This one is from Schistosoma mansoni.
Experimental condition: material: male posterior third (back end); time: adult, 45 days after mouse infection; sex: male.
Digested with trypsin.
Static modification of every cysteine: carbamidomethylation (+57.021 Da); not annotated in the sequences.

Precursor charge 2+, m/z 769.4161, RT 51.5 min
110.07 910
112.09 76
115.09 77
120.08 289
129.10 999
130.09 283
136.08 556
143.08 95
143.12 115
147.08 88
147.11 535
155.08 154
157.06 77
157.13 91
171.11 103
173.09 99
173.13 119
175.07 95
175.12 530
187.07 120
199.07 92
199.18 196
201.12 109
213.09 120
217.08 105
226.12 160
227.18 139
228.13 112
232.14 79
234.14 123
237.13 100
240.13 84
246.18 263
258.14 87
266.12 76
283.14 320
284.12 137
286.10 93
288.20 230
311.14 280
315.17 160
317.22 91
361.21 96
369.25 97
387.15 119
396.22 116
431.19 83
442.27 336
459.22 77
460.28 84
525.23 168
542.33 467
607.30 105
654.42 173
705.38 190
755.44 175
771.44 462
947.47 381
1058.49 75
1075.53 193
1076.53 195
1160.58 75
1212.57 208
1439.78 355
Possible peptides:
  LLVHQSQAGCVIGR | fairly high
Mods: only the fixed ones
Theoretical neutral mass: 1536.8195 Da
Precursor error: -1.2 ppm
Matched intensity: 15%
Cleavages seen: 5 of 13
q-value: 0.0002
Protein: Putative heterogeneous nuclear ribonucleoprotein k (G4VAG9)
Residues: 86-99
Measured neutral mass: 1536.818 Da
Peak annotations: 112.09 (immonium R-NH3), 175.12 (y1), 199.18 (a2), 227.18 (b2), 232.14 (y2), 947.47 (y9), 1058.49 (y10-NH3), 1075.53 (y10), 1076.53 (b10-H2O)